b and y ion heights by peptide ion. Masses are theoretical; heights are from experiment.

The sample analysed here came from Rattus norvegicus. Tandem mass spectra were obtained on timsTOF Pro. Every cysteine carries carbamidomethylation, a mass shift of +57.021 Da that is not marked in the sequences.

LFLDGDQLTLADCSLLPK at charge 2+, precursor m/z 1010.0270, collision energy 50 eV
261.160 608 b2+
374.244 490 b3+
470.334 999 y4+
489.271 854 b4+
557.366 518 y5+
661.319 400 b6+
717.396 590 y6+
789.378 599 b7+
832.423 754 y7+
902.462 82 b8+
903.460 808 y8+
1003.509 200 b9+
1016.544 645 y9+
1116.594 436 b10+
1117.592 654 y10+
1230.676 563 y11+
1358.735 354 y12+
1645.810 191 y15+

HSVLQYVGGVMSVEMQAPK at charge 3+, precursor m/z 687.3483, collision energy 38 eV
225.098 437 b2+
283.158 875 b5++
315.203 412 y3+
324.167 631 b3+
364.690 557 b6++
401.710 497 y7++
437.251 303 b4+
442.735 298 b8++
443.261 383 y4+
565.309 408 b5+
574.302 432 y5+
703.344 830 y6+
728.373 999 b6+
802.413 323 y7+
827.441 532 b7+
884.462 109 b8+
889.445 651 y8+
941.484 234 b9+
1020.485 586 y9+
1040.552 333 b10+
1176.575 253 y11+
1233.597 204 y12+

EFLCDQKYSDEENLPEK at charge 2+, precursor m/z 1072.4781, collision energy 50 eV
373.208 633 y3+
486.292 428 y4+
665.260 589 b5+
793.319 455 b6+
858.420 508 y7+
921.413 999 b7+
1084.477 410 b8+
1223.543 553 y10+

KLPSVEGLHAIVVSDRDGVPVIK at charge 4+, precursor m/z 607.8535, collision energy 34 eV
242.186 191 b2+
260.197 736 y2+
456.318 472 y4+
543.301 581 y10++
612.408 890 y6+
622.872 618 b12++
642.370 999 y12++
672.406 354 b13++
698.912 818 y13++
727.435 890 y7+
734.430 844 y14++
802.960 627 y15++
824.488 554 b8+
883.536 400 y8+
888.012 890 y17++
952.534 863 y18++
1002.068 772 y19++
1045.584 654 y20++
1184.663 82 y11+

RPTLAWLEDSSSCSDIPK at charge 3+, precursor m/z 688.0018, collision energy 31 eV
244.166 917 y2+
468.293 811 b4+
484.272 694 b8++
539.330 870 b5+
541.785 811 b9++
628.817 494 b11++
725.409 776 b6+
806.371 694 y7+
838.493 658 b7+
853.378 623 b15++
854.398 999 y15++
893.403 928 y8+
958.446 858 b17++
1095.462 552 y10+

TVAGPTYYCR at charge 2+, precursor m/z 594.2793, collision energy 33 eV
335.150 619 y2+
498.213 819 y3+
661.276 260 y4+
690.346 659 b7+
762.324 350 y5+
859.377 949 y6+
916.398 999 y7+
987.435 420 y8+
1013.440 330 b9+

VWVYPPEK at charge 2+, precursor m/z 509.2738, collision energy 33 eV
286.155 153 b2+
373.208 414 y3+
385.223 107 b3+
470.261 999 y4+
548.287 77 b4+
633.324 274 y5+
732.393 161 y6+
742.392 141 b6+
918.472 129 y7+

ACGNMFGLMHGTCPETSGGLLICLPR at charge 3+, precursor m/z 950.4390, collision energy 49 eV
232.075 450 b2+
272.172 330 y2+
289.096 254 b3+
403.139 816 b4+
534.180 450 b5+
545.286 459 y4+
593.834 392 y11++
658.370 522 y5+
681.248 281 b6+
706.882 887 y13++
719.280 156 b13++
738.270 281 b7+
771.455 227 y6+
786.897 308 y14++
832.328 339 b15++
851.354 254 b8+
884.539 415 y7+
934.461 285 y17++
941.560 334 y8+
982.394 616 b9+
983.389 277 b19++
998.582 539 y9+
999.982 232 y18++
1039.931 589 b20++
1085.034 290 y20++
1085.614 357 y10+
1096.473 223 b21++
1119.453 174 b10+
1158.568 999 y21++
1186.661 254 y11+
1224.089 277 y22++
1281.110 187 y23++
1309.621 375 y24++
1315.704 170 y12+
1389.636 103 y25++
1412.757 308 y13+
1437.553 210 b13+
1572.787 178 y14+